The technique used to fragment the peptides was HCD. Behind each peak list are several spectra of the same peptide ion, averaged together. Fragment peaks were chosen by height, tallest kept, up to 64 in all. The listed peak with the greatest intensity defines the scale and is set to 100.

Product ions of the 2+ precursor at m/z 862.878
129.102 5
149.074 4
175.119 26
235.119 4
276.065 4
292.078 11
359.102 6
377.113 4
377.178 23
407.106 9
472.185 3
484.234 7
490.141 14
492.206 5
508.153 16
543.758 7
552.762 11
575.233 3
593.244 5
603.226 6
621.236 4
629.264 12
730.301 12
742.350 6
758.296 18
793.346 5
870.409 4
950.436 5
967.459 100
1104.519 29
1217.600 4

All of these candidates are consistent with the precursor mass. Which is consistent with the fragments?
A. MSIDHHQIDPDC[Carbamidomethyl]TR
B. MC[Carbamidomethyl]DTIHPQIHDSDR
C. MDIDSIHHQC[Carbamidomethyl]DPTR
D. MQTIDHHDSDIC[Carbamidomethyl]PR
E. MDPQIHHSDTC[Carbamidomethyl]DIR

Final answer: B, MC[Carbamidomethyl]DTIHPQIHDSDR. How many b and y ions does each candidate match? 1 for A, 16 for B, 1 for C, 1 for D and 2 for E.

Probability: 99%
Peak annotations: y1 175.12, int(HP) 235.12, int(C[Carbamidomethyl]D) 276.07, b2 292.08, int(C[Carbamidomethyl]DT-H2O) 359.10, int(C[Carbamidomethyl]DT) 377.11, y3 377.18, b3 407.11, y8++ 484.23, b4-H2O 490.14, y4 492.21, b4 508.15, y9-H2O++ 543.76, y9++ 552.76, a5 593.24, b5-H2O 603.23, b5 621.24, y5 629.26, a6 730.30, y6 742.35, b6 758.30, y7 870.41, y8-NH3 950.44, y8 967.46, y9 1104.52, y10 1217.60